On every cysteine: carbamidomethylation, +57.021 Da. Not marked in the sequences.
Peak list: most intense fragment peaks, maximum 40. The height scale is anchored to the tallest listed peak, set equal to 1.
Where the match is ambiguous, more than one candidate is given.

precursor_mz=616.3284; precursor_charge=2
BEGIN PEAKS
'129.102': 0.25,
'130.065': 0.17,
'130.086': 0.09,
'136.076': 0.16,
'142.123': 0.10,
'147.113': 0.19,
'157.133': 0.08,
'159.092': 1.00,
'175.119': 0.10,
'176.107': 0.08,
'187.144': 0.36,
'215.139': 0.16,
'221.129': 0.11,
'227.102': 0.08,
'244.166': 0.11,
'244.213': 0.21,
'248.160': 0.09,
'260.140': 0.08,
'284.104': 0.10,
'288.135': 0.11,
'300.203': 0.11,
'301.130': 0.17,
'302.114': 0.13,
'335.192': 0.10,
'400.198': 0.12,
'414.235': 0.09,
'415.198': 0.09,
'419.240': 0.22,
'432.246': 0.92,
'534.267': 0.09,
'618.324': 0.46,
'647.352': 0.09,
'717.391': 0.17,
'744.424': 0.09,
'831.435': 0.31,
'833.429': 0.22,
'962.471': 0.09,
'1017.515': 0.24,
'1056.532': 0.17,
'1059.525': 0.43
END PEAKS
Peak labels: y1+ +K 147.11, y2+ +T 248.16, y3+ +S 335.19, y4+ +P 432.25, y5+ +W 618.32, y6+ +V 717.39, y7+ +N 831.44, y8+ +W 1017.52, b2+ +LT 215.14, y1-H2O+ 129.10, y1-NH3+ 130.09, y4-H2O+ 414.24, a2+ 187.14, int TW-CO 260.14, int TW 288.14, int WN 301.13, int WNV 400.20, imm W 159.09
Proposed sequence: LTWNVWPSTK
Chance of being right: 0.99
Alternatives: nothing close
Elemental formula: C59H86N14O15 | Backbone bonds with an ion: 8 of 9 | Source protein: Protein transport protein SEC23 (EHI_175480, A0A8U0WPJ2) | Location: 14-23 | Species: Entamoeba histolytica | Stretches of unproven order: L1-T2

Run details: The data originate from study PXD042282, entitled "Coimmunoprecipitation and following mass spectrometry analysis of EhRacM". This sample is of Entamoeba histolytica HM-1:IMSS origin. Conditions of this sample: strain: HM-1:IMSS; material: trophozoites; genotype: HA-EhRacM overexpression; treatment: DSP crosslinking; medium: BIS medium; extract: anti-HA co-immunoprecipitation eluate. The proteins underwent trypsin digestion. Note that the instrument was Orbitrap Fusion Lumos.